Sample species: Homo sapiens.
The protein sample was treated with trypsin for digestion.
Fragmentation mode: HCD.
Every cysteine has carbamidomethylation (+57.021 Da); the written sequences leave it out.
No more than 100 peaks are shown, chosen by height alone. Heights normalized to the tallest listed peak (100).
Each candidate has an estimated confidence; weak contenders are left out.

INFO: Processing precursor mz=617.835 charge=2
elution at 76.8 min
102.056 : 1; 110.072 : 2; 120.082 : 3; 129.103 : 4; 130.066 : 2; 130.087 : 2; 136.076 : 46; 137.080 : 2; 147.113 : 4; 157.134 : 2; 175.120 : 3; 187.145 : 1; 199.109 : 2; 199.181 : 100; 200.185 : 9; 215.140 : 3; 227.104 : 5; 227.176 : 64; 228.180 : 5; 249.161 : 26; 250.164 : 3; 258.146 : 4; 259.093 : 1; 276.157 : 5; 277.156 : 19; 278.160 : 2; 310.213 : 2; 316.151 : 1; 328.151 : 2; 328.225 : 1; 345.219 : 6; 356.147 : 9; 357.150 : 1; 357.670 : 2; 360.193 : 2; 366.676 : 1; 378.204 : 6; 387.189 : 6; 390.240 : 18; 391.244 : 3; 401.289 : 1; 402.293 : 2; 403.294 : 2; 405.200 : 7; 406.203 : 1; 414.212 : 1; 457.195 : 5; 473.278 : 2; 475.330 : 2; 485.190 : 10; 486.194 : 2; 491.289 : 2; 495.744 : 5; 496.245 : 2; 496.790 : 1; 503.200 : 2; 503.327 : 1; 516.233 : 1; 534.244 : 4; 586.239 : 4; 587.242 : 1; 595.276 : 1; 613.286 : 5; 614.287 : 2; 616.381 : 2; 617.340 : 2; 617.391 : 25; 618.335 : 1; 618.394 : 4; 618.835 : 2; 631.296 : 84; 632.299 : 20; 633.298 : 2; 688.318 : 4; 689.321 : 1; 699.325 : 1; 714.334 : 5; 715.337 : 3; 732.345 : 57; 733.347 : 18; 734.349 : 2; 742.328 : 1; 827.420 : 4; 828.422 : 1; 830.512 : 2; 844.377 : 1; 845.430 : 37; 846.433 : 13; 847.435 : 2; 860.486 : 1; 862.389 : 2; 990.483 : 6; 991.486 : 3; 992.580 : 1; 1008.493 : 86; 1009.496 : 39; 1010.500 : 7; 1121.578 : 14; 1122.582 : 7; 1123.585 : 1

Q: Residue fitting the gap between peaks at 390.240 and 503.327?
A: The interval measures 113.087 and matches leucine or isoleucine (L/I), residue mass 113.084.

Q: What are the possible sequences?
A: ILYLTPEQ(+0.98)EK (99%)

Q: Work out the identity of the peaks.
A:
mz,ion
102.056,imm(E)
129.103,y1-H2O
130.087,y1-NH3
136.076,imm(Y)
137.080,imm(Y) M+1
147.113,y1
187.145,internal-LT-CO
199.109,internal-TP
199.181,a2
200.185,a2 M+1
215.140,internal-LT
227.104,internal-PE
227.176,b2
228.180,b2 M+1
249.161,internal-LY-CO
250.164,internal-LY-CO M+1
258.146,y2-H2O
259.093,internal-EQ(+0.98)
276.157,y2
277.156,internal-LY
278.160,internal-LY M+1
316.151,y5++
328.151,internal-TPE
356.147,internal-PEQ(+0.98)
357.150,internal-PEQ(+0.98) M+1
357.670,y6-H2O++
360.193,internal-YLT-H2O
366.676,y6++
378.204,internal-YLT
387.189,y3-H2O
390.240,b3
391.244,b3 M+1
405.200,y3
406.203,y3 M+1
414.212,y7-H2O++
457.195,internal-TPEQ(+0.98)
475.330,a4
485.190,internal-PEQ(+0.98)E
486.194,internal-PEQ(+0.98)E M+1
491.289,internal-LYLT
495.744,y8-H2O++
496.245,y8-H2O++ M+1
503.327,b4
516.233,y4-H2O
534.244,y4
613.286,y5-H2O
614.287,y5-H2O M+1
631.296,y5
632.299,y5 M+1
633.298,y5 M+2
714.334,y6-H2O
715.337,y6-H2O M+1
732.345,y6
733.347,y6 M+1
734.349,y6 M+2
827.420,y7-H2O
828.422,y7-H2O M+1
845.430,y7
846.433,y7 M+1
847.435,y7 M+2
990.483,y8-H2O
991.486,y8-H2O M+1
1008.493,y8
1009.496,y8 M+1
1010.500,y8 M+2
1121.578,y9
1122.582,y9 M+1
1123.585,y9 M+2

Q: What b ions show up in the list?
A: b2, b3 and b4.

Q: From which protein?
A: Eukaryotic peptide chain release factor subunit 1 (ETF1, P62495), residues 343 to 352.

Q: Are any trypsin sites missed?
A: Missed sites: 0.